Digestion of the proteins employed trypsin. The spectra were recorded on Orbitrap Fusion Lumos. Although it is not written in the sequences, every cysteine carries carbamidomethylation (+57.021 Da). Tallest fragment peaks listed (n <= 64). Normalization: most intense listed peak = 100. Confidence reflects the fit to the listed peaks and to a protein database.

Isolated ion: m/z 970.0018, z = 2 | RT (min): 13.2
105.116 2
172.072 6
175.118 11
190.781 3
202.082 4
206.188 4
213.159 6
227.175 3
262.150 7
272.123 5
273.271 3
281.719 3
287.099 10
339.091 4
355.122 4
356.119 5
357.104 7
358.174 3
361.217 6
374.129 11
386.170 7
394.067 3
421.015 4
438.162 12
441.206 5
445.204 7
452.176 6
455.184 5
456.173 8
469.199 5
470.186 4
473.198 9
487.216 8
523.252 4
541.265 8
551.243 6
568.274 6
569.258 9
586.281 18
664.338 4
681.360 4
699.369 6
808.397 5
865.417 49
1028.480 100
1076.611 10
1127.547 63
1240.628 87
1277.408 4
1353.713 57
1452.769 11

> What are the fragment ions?
175.118: y1, 262.150: y2, 361.217: y3, 808.397: y7, 865.417: y8, 1028.480: y9, 1127.547: y10, 1240.628: y11, 1353.713: y12, 1452.769: y13, 487.216: b5, 586.281: b6, 699.369: b7, 469.199: b5-18, 470.186: b5-17, 568.274: b6-18, 569.258: b6-17, 681.360: b7-18, 172.072: int. NG, 202.082: int. SN, 213.159: int. VI, 227.175: int. IL, 272.123: int. GDV, 287.099: int. NGD, 374.129: int. SNGD

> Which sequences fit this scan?
ISNGDVILVYGCSSLVSR (almost certain, 99%)